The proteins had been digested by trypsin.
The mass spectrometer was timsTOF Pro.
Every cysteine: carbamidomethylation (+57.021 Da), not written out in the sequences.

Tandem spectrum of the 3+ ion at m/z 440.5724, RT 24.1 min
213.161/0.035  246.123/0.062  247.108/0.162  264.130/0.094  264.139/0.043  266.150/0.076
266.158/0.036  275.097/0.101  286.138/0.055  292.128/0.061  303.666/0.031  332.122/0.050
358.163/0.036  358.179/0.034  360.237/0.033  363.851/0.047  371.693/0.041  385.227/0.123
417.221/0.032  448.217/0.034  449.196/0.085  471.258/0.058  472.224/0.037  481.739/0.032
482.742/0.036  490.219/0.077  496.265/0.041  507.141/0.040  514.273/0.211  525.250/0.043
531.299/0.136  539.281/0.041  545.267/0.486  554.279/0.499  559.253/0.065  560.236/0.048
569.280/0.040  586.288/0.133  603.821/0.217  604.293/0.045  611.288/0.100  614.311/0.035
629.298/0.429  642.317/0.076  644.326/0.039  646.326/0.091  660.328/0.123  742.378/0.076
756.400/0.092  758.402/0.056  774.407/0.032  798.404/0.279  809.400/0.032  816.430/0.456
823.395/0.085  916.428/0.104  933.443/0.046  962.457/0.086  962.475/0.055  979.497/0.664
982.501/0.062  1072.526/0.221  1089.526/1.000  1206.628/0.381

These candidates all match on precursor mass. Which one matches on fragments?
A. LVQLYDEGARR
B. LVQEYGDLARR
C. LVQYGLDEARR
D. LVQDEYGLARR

The answer is C.

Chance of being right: 99%
Ions assigned: 213.161 = b2+; 266.150 = y4++; 286.138 = internal GLD; 292.128 = internal QY; 358.163 = internal LDE; 371.693 = y6-NH3++; 385.227 = y3-NH3+; 448.217 = internal VQYG; 481.739 = y8-NH3++; 514.273 = y4-NH3+; 531.299 = y4+; 545.267 = y9-H2O++; 554.279 = y9++; 603.821 = y10++; 629.298 = y5-NH3+; 646.326 = y5+; 742.378 = y6-NH3+; 816.430 = y7+; 962.475 = y8-NH3+; 979.497 = y8+; 1089.526 = y9-H2O+; 1206.628 = y10+